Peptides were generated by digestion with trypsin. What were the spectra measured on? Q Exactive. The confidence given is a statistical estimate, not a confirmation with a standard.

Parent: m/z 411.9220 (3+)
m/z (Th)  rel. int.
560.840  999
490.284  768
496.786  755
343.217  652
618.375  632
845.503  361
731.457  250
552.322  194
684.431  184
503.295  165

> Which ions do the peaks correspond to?
490.284 (y4), 618.375 (y5), 731.457 (y6), 845.503 (y7), 496.786 (y8²⁺), 560.840 (y9²⁺), 503.295 (b4), 552.322 (y9-NH3²⁺)

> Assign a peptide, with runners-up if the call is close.
IKFNIKFPAR
Posterior probability: 99%

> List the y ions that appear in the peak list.
y4, y5, y6, y7, y8 and y9.

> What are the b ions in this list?
b4.

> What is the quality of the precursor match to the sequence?
The calculated m/z equals 411.9204; accordingly, the error equals +3.9 ppm.